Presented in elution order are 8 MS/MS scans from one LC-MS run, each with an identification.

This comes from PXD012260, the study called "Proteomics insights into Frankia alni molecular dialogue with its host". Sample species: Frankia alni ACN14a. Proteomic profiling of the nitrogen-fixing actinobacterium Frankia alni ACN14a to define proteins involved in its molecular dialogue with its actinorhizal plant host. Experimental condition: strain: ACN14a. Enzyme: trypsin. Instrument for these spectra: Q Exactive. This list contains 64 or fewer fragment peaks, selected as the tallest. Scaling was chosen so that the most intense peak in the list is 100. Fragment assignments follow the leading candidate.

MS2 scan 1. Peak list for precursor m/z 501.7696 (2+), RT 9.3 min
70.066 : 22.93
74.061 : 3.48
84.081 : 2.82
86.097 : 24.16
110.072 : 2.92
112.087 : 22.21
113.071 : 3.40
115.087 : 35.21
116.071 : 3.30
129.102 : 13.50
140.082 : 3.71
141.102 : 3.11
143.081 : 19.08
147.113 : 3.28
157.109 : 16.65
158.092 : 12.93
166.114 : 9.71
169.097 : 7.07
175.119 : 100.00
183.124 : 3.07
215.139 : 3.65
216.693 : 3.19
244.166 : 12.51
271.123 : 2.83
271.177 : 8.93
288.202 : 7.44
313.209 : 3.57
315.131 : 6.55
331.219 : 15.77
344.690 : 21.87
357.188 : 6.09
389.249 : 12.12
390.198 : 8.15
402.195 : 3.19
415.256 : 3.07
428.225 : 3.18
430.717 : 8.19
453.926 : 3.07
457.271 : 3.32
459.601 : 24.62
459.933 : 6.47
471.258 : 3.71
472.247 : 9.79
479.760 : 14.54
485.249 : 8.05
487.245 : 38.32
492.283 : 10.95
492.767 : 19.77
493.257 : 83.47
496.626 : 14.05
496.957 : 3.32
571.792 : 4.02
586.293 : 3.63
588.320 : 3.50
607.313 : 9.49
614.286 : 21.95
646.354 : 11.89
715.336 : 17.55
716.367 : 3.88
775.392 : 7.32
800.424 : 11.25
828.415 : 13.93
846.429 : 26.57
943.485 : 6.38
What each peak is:
* 175.119 = y1
* 288.202 = y2
* 389.249 = y3
* 646.354 = y6
* 775.392 = y7
* 846.429 = y8
* 357.188 = b3
* 428.225 = b4
* 485.249 = b5
* 614.286 = b6
* 715.336 = b7
* 828.415 = b8
* 157.109 = y1-H2O
* 158.092 = y1-NH3
* 271.177 = y2-NH3
* 586.293 = a6
* 800.424 = a8
* 492.767 = prec-H2O^2+
* 493.257 = prec-NH3^2+
* 215.139 = int(TL)
* 74.061 = Imm-T
* 86.097 = Imm-L/I
* 112.087 = Imm-R-NH3
Top hit: RAEAGETLR
Chance of being right: 0.99
Calculated mass: 1001.5254 Da
Backbone bonds with an ion: 8 of 8
From protein: Phenylalanine--tRNA ligase beta subunit (pheT, Q0RFA4)

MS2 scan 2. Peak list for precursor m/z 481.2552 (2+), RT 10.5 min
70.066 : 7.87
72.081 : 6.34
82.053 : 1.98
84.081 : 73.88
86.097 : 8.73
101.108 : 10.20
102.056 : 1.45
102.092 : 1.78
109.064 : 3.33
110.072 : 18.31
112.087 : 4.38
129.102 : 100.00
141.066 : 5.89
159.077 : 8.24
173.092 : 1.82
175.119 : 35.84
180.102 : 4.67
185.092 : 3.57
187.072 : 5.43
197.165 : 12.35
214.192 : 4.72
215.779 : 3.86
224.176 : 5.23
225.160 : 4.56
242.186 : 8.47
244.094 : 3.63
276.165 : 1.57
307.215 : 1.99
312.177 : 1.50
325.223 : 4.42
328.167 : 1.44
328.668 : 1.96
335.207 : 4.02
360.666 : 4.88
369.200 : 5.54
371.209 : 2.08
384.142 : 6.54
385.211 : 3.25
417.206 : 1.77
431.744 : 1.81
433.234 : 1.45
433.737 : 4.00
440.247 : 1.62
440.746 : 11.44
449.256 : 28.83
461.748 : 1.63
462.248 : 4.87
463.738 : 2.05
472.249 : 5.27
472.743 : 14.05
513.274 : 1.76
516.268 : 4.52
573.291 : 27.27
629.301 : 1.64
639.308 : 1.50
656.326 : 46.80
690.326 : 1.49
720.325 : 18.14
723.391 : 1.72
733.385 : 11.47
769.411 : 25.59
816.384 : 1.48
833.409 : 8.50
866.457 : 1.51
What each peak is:
* 175.119 = y1
* 312.177 = y2
* 369.200 = y3
* 516.268 = y4
* 573.291 = y5
* 720.325 = y6
* 360.666 = y6^2+
* 833.409 = y7
* 417.206 = y7^2+
* 242.186 = b2
* 656.326 = y6-CH4SO
* 328.668 = y6-CH4SO^2+
* 769.411 = y7-CH4SO
* 816.384 = y7-NH3
* 385.211 = y7-CH4SO^2+
* 224.176 = b2-H2O
* 225.160 = b2-NH3
* 325.223 = b3-CH4SO
* 371.209 = b3-H2O
* 723.391 = b7-CH4SO
* 101.108 = a1
* 214.192 = a2
* 449.256 = prec-CH4SO^2+
* 472.249 = prec-H2O^2+
* 472.743 = prec-NH3^2+
* 84.081 = Imm-K-NH3
* 86.097 = Imm-L/I
* 110.072 = Imm-H
* 112.087 = Imm-R-NH3
Top hit: KLM(ox)GFGHR
Chance of being right: 0.99
Calculated mass: 960.4964 Da
Backbone bonds with an ion: 7 of 7
From protein: Citrate synthase (gltA, Q0RUE9)

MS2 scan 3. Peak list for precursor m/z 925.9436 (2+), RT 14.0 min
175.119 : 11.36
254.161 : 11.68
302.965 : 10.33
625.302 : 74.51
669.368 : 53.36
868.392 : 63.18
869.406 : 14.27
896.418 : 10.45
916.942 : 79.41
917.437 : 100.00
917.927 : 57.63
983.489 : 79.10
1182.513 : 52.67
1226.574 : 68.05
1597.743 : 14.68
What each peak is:
* 175.119 = y1
* 669.368 = y7
* 983.489 = y11
* 1226.574 = y14
* 254.161 = b2
* 625.302 = b7
* 868.392 = b10
* 1182.513 = b14
* 916.942 = prec-H2O^2+
* 917.437 = prec-H2O^2+ 13C
Top hit: RPAGGADGADGAGEPGPTAAR
Chance of being right: 0.90
Calculated mass: 1849.8667 Da
Backbone bonds with an ion: 5 of 20
From protein: Endoribonuclease YbeY (ybeY, Q0RP74)

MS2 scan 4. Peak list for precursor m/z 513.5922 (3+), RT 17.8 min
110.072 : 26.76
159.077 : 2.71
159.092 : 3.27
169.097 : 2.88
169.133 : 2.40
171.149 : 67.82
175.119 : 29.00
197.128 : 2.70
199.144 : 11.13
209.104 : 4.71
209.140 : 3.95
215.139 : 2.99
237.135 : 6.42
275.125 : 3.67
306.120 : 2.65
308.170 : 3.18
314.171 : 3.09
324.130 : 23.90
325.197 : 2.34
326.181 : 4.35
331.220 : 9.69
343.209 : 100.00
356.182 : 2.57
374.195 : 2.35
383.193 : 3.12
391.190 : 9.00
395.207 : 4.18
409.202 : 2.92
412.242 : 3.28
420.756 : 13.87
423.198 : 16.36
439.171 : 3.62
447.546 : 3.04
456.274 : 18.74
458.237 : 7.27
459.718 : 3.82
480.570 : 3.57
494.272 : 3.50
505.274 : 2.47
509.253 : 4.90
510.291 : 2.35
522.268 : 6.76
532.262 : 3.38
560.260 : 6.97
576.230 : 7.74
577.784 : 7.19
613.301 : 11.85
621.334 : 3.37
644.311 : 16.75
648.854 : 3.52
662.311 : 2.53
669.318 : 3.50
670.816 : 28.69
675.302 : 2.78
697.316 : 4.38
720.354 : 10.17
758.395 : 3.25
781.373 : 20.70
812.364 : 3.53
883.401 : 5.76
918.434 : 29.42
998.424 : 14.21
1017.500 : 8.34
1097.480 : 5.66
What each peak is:
* 175.119 = y1
* 343.209 = y3
* 458.237 = y4
* 644.311 = y5
* 781.373 = y6
* 391.190 = y6^2+
* 918.434 = y7
* 459.718 = y7^2+
* 1017.500 = y8
* 509.253 = y8^2+
* 577.784 = y9^2+
* 613.301 = y10^2+
* 409.202 = y10^3+
* 670.816 = y11^2+
* 447.546 = y11^3+
* 720.354 = y12^2+
* 480.570 = y12^3+
* 199.144 = b2
* 314.171 = b3
* 522.268 = b5
* 621.334 = b6
* 758.395 = b7
* 325.197 = y3-H2O
* 326.181 = y3-NH3
* 532.262 = b9-H2O^2+
* 171.149 = a2
* 494.272 = a5
* 169.097 = int(PA)
* 209.104 = int(AH)
* 209.140 = int(HV-CO)
* 237.135 = int(HV)
* 275.125 = int(HH)
* 308.170 = int(AHV)
* 324.130 = int(DAH)
* 374.195 = int(HVH)
* 423.198 = int(VDAH)
* 439.171 = int(HWD)
* 576.230 = int(HHWD)
* 110.072 = Imm-H
* 159.092 = Imm-W
Top hit: VVDAHVHHWDPAR
Chance of being right: 0.99
Calculated mass: 1537.7538 Da
Backbone bonds with an ion: 11 of 12
From protein: Amidohydrolase-related domain-containing protein (FRAAL5340, Q0REX9)

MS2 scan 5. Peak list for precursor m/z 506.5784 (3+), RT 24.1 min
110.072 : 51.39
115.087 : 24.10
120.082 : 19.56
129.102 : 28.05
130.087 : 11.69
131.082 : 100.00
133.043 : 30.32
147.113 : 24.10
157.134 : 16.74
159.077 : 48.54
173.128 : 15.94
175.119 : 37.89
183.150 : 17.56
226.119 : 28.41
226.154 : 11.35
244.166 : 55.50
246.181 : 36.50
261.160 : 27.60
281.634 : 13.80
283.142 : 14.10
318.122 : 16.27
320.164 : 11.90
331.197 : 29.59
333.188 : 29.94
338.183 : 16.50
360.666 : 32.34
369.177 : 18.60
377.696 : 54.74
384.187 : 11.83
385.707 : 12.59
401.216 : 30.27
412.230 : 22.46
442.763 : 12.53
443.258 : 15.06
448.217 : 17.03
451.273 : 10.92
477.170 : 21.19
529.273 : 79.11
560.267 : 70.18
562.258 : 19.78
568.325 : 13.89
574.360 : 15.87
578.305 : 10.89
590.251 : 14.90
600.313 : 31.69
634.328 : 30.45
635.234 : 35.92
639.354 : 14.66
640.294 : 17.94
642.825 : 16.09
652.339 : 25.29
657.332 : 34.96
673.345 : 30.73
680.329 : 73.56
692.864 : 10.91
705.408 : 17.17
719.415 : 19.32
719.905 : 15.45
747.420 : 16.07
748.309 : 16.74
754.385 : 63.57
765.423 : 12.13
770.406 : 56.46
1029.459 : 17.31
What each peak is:
* 147.113 = y1
* 244.166 = y2
* 331.197 = y3
* 560.267 = y6
* 673.345 = y7
* 770.406 = y8
* 385.707 = y8^2+
* 600.313 = y11^2+
* 680.329 = y12^2+
* 159.077 = b2
* 635.234 = b5
* 318.122 = b5^2+
* 129.102 = y1-H2O
* 130.087 = y1-NH3
* 226.154 = y2-H2O
* 131.082 = a2
* 477.170 = int(C(cam)C(cam)R)
* 590.251 = int(C(cam)C(cam)RI)
* 133.043 = Imm-C(cam)
Top hit: SAC(cam)C(cam)RIPLGGDSPK
Chance of being right: 0.99
Calculated mass: 1516.7126 Da
Backbone bonds with an ion: 9 of 13
From protein: Glutamine synthetase (glnA, Q0RFE4)
Probably mixed in: VTHLNSLPQGAPER (3+), giving y1 175.119, b3 338.183, y3 401.216, y5 529.273, b6 652.339, y6 657.332, y7 754.385, b7 765.423

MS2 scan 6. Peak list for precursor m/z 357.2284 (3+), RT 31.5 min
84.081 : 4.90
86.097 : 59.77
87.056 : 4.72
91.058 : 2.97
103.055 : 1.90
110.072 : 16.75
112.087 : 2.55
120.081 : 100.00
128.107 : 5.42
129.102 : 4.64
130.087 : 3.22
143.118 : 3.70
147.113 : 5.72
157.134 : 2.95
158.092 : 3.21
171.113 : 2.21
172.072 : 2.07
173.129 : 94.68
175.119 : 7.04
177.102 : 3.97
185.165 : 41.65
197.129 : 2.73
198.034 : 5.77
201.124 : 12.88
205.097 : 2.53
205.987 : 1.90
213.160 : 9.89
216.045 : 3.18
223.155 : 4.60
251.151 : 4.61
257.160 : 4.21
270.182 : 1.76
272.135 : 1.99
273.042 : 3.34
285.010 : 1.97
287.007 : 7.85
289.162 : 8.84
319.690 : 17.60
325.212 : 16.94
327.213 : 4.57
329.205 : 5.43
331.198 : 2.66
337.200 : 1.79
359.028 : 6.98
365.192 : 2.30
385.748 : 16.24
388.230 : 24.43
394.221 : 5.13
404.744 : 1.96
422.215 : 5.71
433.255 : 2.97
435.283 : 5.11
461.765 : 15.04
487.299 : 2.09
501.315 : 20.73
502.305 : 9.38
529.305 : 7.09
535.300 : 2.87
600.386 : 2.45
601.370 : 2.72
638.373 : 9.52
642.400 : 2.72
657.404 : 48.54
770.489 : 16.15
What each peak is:
* 147.113 = y1
* 331.198 = y3
* 487.299 = y4
* 600.386 = y5
* 657.404 = y6
* 329.205 = y6^2+
* 770.489 = y7
* 385.748 = y7^2+
* 435.283 = y8^2+
* 201.124 = b2
* 129.102 = y1-H2O
* 130.087 = y1-NH3
* 173.129 = a2
* 270.182 = int(VLG)
* 327.213 = int(GLR)
* 84.081 = Imm-K-NH3
* 86.097 = Imm-L/I
* 112.087 = Imm-R-NH3
Top hit: SIVLGLRPSK
Chance of being right: 0.99
Calculated mass: 1068.6655 Da
Backbone bonds with an ion: 7 of 9
From protein: Transcriptional regulator (FRAAL3417, Q0RK97)
Probably mixed in: FGGGLHIVGGR (3+), giving y1 175.119, b2 205.097, y3 289.162, y4 388.230, y5 501.315, y6 638.373

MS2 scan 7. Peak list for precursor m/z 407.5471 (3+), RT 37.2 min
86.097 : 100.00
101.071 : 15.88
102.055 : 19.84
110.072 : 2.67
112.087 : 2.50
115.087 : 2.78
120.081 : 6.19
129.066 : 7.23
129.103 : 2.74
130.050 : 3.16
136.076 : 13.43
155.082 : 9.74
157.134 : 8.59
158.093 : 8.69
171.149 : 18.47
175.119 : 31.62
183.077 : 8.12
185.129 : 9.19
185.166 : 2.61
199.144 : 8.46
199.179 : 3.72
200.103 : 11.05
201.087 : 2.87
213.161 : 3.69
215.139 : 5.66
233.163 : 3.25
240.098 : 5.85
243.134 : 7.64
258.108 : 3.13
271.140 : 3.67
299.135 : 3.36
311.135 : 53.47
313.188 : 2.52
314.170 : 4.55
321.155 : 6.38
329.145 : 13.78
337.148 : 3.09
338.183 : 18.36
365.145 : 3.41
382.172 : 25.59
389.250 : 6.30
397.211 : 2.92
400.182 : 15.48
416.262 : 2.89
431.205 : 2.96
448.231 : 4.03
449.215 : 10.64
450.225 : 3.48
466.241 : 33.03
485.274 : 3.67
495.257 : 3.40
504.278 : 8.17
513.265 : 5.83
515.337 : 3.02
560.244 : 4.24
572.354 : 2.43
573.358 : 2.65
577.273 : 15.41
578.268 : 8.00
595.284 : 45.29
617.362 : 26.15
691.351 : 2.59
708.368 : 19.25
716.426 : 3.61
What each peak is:
* 175.119 = y1
* 338.183 = y2
* 466.241 = y3
* 595.284 = y4
* 708.368 = y5
* 201.087 = b2
* 329.145 = b3
* 400.182 = b4
* 513.265 = b5
* 158.093 = y1-NH3
* 321.155 = y2-NH3
* 448.231 = y3-H2O
* 449.215 = y3-NH3
* 577.273 = y4-H2O
* 183.077 = b2-H2O
* 311.135 = b3-H2O
* 382.172 = b4-H2O
* 495.257 = b5-H2O
* 102.055 = a1
* 485.274 = a5
* 157.134 = int(AL-CO)
* 185.129 = int(AL)
* 200.103 = int(AQ)
* 215.139 = int(LE-CO)
* 240.098 = int(EQ-H2O)
* 243.134 = int(LE)
* 258.108 = int(EQ)
* 271.140 = int(AQA)
* 313.188 = int(QAL)
* 86.097 = Imm-L/I
* 101.071 = Imm-Q
* 112.087 = Imm-R-NH3
* 136.076 = Imm-Y
Top hit: EAQALLEQYR
Chance of being right: 0.99
Calculated mass: 1219.6197 Da
Backbone bonds with an ion: 8 of 9
From protein: ATP synthase subunit b (atpF, Q0RDB0)

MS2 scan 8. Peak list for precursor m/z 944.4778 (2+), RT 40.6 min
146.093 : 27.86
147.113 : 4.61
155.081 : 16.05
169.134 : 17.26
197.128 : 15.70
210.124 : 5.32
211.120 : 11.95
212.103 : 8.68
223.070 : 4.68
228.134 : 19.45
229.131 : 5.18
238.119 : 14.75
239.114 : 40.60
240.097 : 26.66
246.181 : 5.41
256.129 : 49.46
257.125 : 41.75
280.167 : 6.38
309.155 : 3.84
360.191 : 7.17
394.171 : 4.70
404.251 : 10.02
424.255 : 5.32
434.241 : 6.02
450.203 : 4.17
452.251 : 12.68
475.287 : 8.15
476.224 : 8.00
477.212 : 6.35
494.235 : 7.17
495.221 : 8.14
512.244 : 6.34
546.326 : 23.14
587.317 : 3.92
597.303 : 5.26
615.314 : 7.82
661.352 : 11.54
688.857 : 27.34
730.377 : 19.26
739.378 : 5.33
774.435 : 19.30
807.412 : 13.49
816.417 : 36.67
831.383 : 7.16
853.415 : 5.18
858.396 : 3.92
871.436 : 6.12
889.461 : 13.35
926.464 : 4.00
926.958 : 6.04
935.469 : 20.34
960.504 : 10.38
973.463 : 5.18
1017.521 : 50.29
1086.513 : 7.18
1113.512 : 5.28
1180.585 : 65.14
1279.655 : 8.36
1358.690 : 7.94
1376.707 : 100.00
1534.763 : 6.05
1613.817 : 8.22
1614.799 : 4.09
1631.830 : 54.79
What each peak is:
* 147.113 = y1
* 246.181 = y2
* 404.251 = y4
* 475.287 = y5
* 546.326 = y6
* 661.352 = y7
* 774.435 = y8
* 889.461 = y9
* 960.504 = y10
* 1017.521 = y11
* 1180.585 = y12
* 1279.655 = y13
* 1376.707 = y14
* 688.857 = y14^2+
* 739.378 = y15^2+
* 1534.763 = y16
* 1631.830 = y17
* 816.417 = y17^2+
* 257.125 = b2
* 512.244 = b5
* 871.436 = b8
* 1358.690 = y14-H2O
* 730.377 = y15-H2O^2+
* 1613.817 = y17-H2O
* 1614.799 = y17-NH3
* 807.412 = y17-H2O^2+
* 239.114 = b2-H2O
* 240.097 = b2-NH3
* 394.171 = b4-NH3
* 494.235 = b5-H2O
* 495.221 = b5-NH3
* 853.415 = b8-H2O
* 229.131 = a2
* 935.469 = prec-H2O^2+
* 155.081 = int(PG)
* 169.134 = int(PV-CO)
* 197.128 = int(PV)
* 238.119 = int(PGT-H2O)
* 256.129 = int(PGT)
* 360.191 = int(PVY)
* 452.251 = int(PGTPV)
* 615.314 = int(PGTPVY)
Top hit: QQPGTPVYGADLDAAGTVK
Chance of being right: 0.99
Calculated mass: 1886.9374 Da
Backbone bonds with an ion: 16 of 18
From protein: Pyrroline-5-carboxylate reductase catalytic N-terminal domain-containing protein (FRAAL3018, Q0RLE2)